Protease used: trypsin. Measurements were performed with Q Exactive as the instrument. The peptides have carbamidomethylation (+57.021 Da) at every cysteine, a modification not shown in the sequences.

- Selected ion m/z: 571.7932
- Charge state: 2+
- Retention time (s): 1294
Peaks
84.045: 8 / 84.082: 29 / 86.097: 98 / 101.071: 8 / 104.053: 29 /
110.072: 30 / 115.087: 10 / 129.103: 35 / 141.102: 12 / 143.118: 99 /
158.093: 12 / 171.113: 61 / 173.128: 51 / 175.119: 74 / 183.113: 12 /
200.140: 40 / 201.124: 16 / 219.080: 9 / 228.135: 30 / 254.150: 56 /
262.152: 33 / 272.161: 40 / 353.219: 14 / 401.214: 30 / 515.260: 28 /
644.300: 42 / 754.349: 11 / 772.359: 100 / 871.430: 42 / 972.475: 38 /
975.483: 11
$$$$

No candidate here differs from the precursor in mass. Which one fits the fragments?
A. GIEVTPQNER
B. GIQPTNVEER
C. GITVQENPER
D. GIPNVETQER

Which one? C, GITVQENPER.

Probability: 99%
Fragment matches: imm E-H2O at 84.045; imm L/I at 86.097; imm Q at 101.071; a2 at 143.118; y1-NH3 at 158.093; b2 at 171.113; int(TV-CO) at 173.128; y1 at 175.119; int(TV-H2O) at 183.113; int(VQ-CO) at 200.140; int(TV) at 201.124; int(VQ) at 228.135; b3-H2O at 254.150; b3 at 272.161; b4-H2O at 353.219; y3 at 401.214; y4 at 515.260; y5 at 644.300; y6-H2O at 754.349; y6 at 772.359; y7 at 871.430; y8 at 972.475